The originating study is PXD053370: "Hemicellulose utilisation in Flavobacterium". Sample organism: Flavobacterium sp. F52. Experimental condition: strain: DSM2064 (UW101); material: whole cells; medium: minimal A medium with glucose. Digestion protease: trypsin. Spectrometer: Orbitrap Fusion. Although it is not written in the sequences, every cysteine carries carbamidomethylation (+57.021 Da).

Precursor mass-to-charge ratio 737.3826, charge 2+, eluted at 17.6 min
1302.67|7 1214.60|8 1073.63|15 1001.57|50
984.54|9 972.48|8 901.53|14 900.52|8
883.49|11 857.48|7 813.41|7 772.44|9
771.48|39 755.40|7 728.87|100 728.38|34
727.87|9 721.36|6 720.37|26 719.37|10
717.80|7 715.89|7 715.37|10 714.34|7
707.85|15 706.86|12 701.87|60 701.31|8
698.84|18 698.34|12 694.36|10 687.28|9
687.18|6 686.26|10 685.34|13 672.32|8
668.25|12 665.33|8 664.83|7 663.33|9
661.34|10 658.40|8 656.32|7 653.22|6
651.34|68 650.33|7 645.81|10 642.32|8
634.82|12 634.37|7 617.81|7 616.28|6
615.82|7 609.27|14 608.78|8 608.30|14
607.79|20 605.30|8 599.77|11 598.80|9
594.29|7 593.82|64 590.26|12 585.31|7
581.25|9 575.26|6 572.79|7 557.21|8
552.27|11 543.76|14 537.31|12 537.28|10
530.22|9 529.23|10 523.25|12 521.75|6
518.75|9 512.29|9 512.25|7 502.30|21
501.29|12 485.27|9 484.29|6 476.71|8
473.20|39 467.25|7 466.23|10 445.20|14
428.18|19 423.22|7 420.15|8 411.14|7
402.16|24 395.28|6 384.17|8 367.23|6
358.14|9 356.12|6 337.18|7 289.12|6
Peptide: ATDNATELRNQLK (0.99)
Molecular formula: C60H104N20O23 | Mass error: -5.2 ppm | Share of listed intensity explained: 49% | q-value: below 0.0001 | Observed mass: 1472.751 Da | Order not shown by the fragments: L12-K13
Marked peaks:
728.87,p-NH3(2+)
651.34,y11(2+)
593.82,y10(2+)
701.87,y12(2+)
1001.57,y8
473.20,b5
771.48,y6
728.38,p-H2O(2+)
402.16,b4
502.30,y4
607.79,b11(2+)
445.20,a5
543.76,b10(2+)
501.29,y8(2+)
883.49,y7-NH3
686.26,b7-NH3
598.80,b11-H2O(2+)
984.54,y8-NH3
485.27,y4-NH3
512.29,internal-LRNQ
972.48,b9
557.21,b6-NH3
900.52,y7
658.40,y5
585.31,y10-NH3(2+)